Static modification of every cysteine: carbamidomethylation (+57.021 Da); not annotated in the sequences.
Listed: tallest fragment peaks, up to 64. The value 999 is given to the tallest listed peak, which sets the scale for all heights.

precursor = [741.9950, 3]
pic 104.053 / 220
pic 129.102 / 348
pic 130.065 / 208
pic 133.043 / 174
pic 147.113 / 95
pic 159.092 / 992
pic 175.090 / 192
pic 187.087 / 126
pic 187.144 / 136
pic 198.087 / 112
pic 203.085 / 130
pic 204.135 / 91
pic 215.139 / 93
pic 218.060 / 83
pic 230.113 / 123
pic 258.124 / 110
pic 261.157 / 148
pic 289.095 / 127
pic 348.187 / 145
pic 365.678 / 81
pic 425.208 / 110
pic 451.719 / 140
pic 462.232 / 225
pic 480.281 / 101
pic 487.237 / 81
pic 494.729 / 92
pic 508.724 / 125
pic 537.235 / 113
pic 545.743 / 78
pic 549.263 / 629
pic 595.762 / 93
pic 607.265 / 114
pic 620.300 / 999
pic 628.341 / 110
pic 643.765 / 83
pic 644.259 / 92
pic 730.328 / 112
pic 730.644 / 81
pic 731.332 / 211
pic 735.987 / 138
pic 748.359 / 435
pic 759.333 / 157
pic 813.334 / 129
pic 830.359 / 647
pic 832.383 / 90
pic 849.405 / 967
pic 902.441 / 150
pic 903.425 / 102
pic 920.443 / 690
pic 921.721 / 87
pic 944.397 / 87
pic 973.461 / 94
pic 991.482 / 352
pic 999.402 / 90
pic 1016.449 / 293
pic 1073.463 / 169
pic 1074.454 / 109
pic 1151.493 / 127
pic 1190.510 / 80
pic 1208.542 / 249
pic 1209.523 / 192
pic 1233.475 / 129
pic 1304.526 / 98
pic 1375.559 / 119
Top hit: KNDNGTEAWGCAATQASNSGGK - 99%
Modified residues: only the fixed ones | Molecular formula: C88H138N30O36S | Monoisotopic mass: 2222.9611 Da | Explained intensity: 79% | Measured neutral mass: 2222.963 Da
Identified fragments:
pic 104.053 / 220 "unknown"
pic 129.102 / 348 "y1-H2O"
pic 130.065 / 208 "unknown"
pic 133.043 / 174 "imm C(cam)"
pic 147.113 / 95 "y1"
pic 159.092 / 992 "imm W"
pic 175.090 / 192 "unknown"
pic 187.087 / 126 "unknown"
pic 187.144 / 136 "unknown"
pic 198.087 / 112 "unknown"
pic 203.085 / 130 "unknown"
pic 204.135 / 91 "y2"
pic 215.139 / 93 "unknown"
pic 218.060 / 83 "internal GC"
pic 230.113 / 123 "internal TQ"
pic 258.124 / 110 "internal AW"
pic 261.157 / 148 "y3"
pic 289.095 / 127 "internal GCA"
pic 348.187 / 145 "y4"
pic 365.678 / 81 "y8-H2O^2"
pic 425.208 / 110 "y9^2"
pic 451.719 / 140 "y10-H2O^2"
pic 462.232 / 225 "y5"
pic 480.281 / 101 "unknown"
pic 487.237 / 81 "y11-H2O^2"
pic 494.729 / 92 "unknown"
pic 508.724 / 125 "b9^2"
pic 537.235 / 113 "b10^2"
pic 545.743 / 78 "unknown"
pic 549.263 / 629 "y6"
pic 595.762 / 93 "y13-H2O^2"
pic 607.265 / 114 "unknown"
pic 620.300 / 999 "y7"
pic 628.341 / 110 "unknown"
pic 643.765 / 83 "b12-H2O^2"
pic 644.259 / 92 "b12-NH3^2"
pic 730.328 / 112 "unknown"
pic 730.644 / 81 "unknown"
pic 731.332 / 211 "y8-NH3"
pic 735.987 / 138 "p-H2O^3"
pic 748.359 / 435 "y8"
pic 759.333 / 157 "b7"
pic 813.334 / 129 "b8-NH3"
pic 830.359 / 647 "b8"
pic 832.383 / 90 "y9-NH3"
pic 849.405 / 967 "y9"
pic 902.441 / 150 "y10-H2O"
pic 903.425 / 102 "y10-NH3"
pic 920.443 / 690 "y10"
pic 921.721 / 87 "unknown"
pic 944.397 / 87 "unknown"
pic 973.461 / 94 "y11-H2O"
pic 991.482 / 352 "y11"
pic 999.402 / 90 "unknown"
pic 1016.449 / 293 "b9"
pic 1073.463 / 169 "b10"
pic 1074.454 / 109 "unknown"
pic 1151.493 / 127 "unknown"
pic 1190.510 / 80 "y13-H2O"
pic 1208.542 / 249 "y13"
pic 1209.523 / 192 "unknown"
pic 1233.475 / 129 "unknown"
pic 1304.526 / 98 "b12"
pic 1375.559 / 119 "b13"

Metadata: organism=Homo sapiens. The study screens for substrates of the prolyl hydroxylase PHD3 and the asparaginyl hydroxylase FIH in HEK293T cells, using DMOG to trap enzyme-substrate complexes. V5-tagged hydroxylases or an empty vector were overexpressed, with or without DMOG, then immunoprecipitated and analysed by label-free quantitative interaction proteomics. Sample conditions: strain: HEK293T; medium: DMEM with 10% fetal calf serum and 2 mM glutamine; method: Q Exactive, HCD, label-free. Digestion: trypsin. Note that fragmentation was by HCD.